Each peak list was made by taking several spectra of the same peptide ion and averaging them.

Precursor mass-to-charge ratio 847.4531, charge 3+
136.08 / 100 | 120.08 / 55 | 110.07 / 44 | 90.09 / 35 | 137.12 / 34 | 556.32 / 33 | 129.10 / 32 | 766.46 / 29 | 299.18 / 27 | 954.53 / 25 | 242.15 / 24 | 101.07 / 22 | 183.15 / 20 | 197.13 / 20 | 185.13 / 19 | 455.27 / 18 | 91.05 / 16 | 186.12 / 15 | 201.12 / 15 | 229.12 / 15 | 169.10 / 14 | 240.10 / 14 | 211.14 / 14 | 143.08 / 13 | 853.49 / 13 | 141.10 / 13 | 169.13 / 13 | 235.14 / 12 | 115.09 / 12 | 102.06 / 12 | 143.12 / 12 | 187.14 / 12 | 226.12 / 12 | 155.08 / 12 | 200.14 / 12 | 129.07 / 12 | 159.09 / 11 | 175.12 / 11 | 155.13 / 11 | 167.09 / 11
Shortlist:
  AAVEQATINLQYANVTSPITGVSGK(+8), 90%
Molecular formula: C104[13C]6H182N28[15N]2O38 | Matched intensity: 44% | Backbone bonds with an ion: 9 of 24 | Source protein: Multidrug resistance protein MdtE (mdtE, P37636) | Residues: 158-182 | Taxon: Escherichia coli | Residues the ladder does not order: E4-V15, P18-I19, G21-V22, S23-G24
Fragment ions: Y immonium 136.08, y1-H2O 137.12, y6 556.32, y8 766.46, y3 299.18, y10 954.53, b3 242.15, Q immonium 101.07, y5 455.27, b2 143.08, y9 853.49, a2 115.09, E immonium 102.06, y1 155.13

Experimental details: The analysed material came from Escherichia coli. The fragments were produced by HCD.